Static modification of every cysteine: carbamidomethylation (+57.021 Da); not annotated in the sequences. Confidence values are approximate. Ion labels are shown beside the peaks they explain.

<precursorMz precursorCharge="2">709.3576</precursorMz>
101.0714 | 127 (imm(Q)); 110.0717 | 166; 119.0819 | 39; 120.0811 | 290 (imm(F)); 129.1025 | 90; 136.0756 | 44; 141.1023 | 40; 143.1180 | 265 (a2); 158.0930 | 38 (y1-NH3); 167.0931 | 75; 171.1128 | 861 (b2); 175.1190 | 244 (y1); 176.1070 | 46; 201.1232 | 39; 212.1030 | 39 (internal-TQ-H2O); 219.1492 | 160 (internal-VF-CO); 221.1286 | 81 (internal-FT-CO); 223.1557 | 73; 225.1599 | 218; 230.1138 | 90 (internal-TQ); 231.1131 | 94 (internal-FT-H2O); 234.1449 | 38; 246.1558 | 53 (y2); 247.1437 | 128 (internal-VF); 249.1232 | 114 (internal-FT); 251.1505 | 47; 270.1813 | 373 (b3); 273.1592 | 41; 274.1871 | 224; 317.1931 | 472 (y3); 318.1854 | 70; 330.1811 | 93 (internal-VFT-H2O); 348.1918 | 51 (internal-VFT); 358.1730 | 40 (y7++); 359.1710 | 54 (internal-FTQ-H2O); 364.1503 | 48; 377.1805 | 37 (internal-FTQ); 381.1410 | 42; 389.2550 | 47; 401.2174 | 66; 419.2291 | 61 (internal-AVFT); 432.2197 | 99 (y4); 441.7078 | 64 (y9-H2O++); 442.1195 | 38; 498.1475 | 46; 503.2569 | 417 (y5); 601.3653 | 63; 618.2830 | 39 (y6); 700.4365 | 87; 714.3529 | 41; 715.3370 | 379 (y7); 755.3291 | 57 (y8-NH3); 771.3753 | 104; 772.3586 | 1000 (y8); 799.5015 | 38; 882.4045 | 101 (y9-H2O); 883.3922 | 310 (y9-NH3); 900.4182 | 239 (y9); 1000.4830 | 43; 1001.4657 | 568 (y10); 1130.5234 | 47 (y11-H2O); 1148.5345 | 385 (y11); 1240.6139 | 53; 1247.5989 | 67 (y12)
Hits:
1. VAVFTQGPN[Deamidated]ADAAR: very strong
Elemental formula: C61H96N18O21 | Theoretical neutral mass: 1416.6997 Da | Precursor error: +0.6 ppm | Matched intensity: 79% | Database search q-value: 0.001

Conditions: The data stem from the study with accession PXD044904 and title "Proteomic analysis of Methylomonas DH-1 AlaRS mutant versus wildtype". Sampled organism(s): Methylomonas sp. Conditions of this sample: strain: DH-1; material: cells; medium: nitrate mineral salts medium with 20% methane. The protease here was trypsin. For these measurements the instrument was Q Exactive Plus and fragmentation was done by HCD.